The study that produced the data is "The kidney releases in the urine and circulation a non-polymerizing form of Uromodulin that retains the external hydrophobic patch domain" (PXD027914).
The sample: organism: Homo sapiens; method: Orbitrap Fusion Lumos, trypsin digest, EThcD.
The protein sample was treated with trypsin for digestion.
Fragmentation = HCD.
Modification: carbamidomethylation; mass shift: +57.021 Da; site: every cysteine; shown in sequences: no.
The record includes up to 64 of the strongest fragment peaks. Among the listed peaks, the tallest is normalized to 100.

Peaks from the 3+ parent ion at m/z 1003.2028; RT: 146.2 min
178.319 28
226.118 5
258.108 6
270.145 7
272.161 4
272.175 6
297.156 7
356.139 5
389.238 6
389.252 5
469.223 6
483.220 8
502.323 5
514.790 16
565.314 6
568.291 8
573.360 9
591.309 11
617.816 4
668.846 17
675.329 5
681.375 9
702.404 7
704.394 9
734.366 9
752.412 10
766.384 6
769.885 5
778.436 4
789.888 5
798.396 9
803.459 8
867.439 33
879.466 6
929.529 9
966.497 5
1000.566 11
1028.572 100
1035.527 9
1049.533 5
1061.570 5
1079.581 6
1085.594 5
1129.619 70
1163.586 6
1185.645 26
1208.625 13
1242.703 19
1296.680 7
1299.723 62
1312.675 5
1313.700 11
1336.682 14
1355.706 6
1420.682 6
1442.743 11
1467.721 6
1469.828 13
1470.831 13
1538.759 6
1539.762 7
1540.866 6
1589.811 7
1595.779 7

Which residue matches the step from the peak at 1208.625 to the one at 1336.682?
The gap amounts to 128.057; the matching residue is glutamine (Q) at residue mass 128.059.

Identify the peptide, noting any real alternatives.
- TSVVQNHLSLEQMAGLGITPQVLSDTLR, very strong

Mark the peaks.
1028.572,y9
1129.619,y10
1299.723,y12
1242.703,y11
668.846,b12++
514.790,y9++
1336.682,b12
1470.831,y14 iso1
1208.625,b11
1469.828,y14
591.309,y5
734.366,b13++
704.394,y6
798.396,b15++
803.459,y7
1595.779,b15
1539.762,b14 iso1
270.145,b3-H2O
1538.759,b14
1540.866,y15
879.466,b8
1467.721,b13
766.384,b7
258.108,internal EQ
1079.581,b10
565.314,y10++
966.497,b9
789.888,b15-NH3++
226.118,internal PQ
389.252,y3
1061.570,b10-H2O
769.885,b14++
272.161,internal GIT
Probably co-isolated: M(ox)HAIVLADPAQADAFEQGQANLEALLEK, 3+, precursor 1003.84. Ions: b3 356.139, y3 389.238, b4 469.223, y4 502.323, b5 568.291, y5 573.360, b6 681.375, y6 702.404, b7 752.412, b8 867.439, y8 929.529, y9 1000.566, b10 1035.527, b11 1163.586, y11 1185.645, y12 1313.700, b14 1420.682, y13 1442.743, y14 1589.811